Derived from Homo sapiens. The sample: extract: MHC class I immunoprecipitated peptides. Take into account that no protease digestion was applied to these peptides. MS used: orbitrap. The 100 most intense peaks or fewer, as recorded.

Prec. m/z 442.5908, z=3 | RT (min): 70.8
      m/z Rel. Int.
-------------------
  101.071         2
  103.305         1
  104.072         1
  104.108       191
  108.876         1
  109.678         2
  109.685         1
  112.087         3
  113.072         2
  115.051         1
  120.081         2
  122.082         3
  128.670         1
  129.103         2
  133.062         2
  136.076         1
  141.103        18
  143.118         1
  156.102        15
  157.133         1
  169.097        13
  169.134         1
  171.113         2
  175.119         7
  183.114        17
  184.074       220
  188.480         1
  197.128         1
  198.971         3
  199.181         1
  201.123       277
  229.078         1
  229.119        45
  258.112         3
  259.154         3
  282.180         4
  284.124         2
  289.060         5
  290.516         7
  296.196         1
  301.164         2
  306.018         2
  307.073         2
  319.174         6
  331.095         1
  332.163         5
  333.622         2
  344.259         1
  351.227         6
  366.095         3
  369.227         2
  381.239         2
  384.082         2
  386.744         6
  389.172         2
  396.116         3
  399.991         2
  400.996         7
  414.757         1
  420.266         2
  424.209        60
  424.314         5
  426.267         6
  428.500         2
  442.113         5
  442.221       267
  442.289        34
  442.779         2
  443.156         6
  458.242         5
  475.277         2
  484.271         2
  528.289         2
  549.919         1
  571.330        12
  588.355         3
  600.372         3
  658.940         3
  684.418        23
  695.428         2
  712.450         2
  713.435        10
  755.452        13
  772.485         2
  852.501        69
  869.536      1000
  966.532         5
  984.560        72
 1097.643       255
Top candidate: DILDPALLRSGR - 0.90
Monoisotopic mass: 1324.7463 Da
Cleavages seen: 9 of 11
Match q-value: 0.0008
Protein match: 26S proteasome regulatory subunit 6A (PSMC3, P17980)
Taxon: Homo sapiens
Identified fragments:
m/z 869.536: y8
m/z 201.123: a2
m/z 1097.643: y10
m/z 984.560: y9
m/z 852.501: y8-NH3
m/z 229.119: b2
m/z 684.418: y6-NH3
m/z 141.103: int PA-CO
m/z 755.452: y7-NH3
m/z 169.097: int PA
m/z 571.330: y5-NH3
m/z 175.119: y1
m/z 319.174: y3
m/z 426.267: y8-H2O++
m/z 386.744: y7++
m/z 351.227: y6++
m/z 966.532: y9-H2O
m/z 458.242: y4-NH3
m/z 282.180: int PAL
m/z 112.087: imm(R-NH3)
m/z 588.355: y5
m/z 301.164: y3-H2O
m/z 284.124: int DPA
m/z 772.485: y7
m/z 475.277: y4
m/z 484.271: y9-NH3++